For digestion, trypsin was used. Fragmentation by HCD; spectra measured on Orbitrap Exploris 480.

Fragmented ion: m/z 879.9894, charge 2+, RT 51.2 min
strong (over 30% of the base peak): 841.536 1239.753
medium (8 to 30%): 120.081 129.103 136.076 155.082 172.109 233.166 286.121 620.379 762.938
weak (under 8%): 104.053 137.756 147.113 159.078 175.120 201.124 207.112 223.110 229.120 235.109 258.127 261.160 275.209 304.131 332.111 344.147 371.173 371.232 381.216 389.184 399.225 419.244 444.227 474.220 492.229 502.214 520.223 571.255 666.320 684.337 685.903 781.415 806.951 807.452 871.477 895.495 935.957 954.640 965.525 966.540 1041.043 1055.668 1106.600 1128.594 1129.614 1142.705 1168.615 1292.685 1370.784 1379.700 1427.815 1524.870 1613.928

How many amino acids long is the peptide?
Length: 16 residues.

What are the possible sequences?
SFPGMPSTIPLVILMR, 99%

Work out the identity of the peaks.
175.120: y1; 419.244: y3; 841.536: y7; 1055.668: y9; 1142.705: y10; 1239.753: y11; 620.379: y11++; 1370.784: y12; 685.903: y12++; 1427.815: y13; 1524.870: y14; 762.938: y14++; 235.109: b2; 389.184: b4; 520.223: b5; 371.173: b4-H2O; 502.214: b5-H2O; 207.112: a2; 492.229: a5; 871.477: precursor-NH3++; 155.082: internal PG; 286.121: internal PGM; 399.225: internal PSTI; 571.255: internal PGMPST; 104.053: imm. M; 120.081: imm. F

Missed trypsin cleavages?
No site was missed.

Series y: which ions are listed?
y1, y3, y7, y9, y10, y11, y12, y13 and y14.

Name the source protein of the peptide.
DNA-directed RNA polymerase (rpoB2, Q6LXJ0, Methanococcus maripaludis), residues 211 to 226.